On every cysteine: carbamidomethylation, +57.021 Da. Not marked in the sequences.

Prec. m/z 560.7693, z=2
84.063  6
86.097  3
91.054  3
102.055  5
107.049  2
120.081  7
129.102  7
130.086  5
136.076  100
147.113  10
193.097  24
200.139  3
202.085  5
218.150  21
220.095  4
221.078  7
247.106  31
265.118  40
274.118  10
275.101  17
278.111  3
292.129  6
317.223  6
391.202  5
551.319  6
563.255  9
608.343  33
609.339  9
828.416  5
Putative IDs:
1. EYGYGSFVAK (confidence 0.99)
Calculated mass: 1119.5237 Da; Mass error: +0.3 ppm; Bond coverage: 6 of 9; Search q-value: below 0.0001; Source protein: DNA-directed RNA polymerase subunit beta' (rpoC, Q04IK7); Organism: Streptococcus pneumoniae; Measured neutral mass: 1119.524 Da
Interpreted peaks: 102.055 is a1, 120.081 is F immonium, 129.102 is y1-H2O, 130.086 is y1-NH3, 136.076 is Y immonium, 147.113 is y1, 200.139 is y2-H2O, 218.150 is y2, 265.118 is a2, 274.118 is int GSF-H2O, 275.101 is b2-H2O, 292.129 is int GSF, 317.223 is y3, 551.319 is y5, 608.343 is y6, 828.416 is y8

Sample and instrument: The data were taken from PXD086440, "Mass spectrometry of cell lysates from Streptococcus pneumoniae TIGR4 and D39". Species listed for the study: Streptococcus pneumoniae TIGR4 and Streptococcus pneumoniae D39. Sample conditions: strain: D39; genotype: wild type; material: cell lysate; extract: size-exclusion fractions 4-5, >10 kDa, SDS-PAGE band. Digested with trypsin. The mass spectrometer used for acquisition was Q Exactive HF.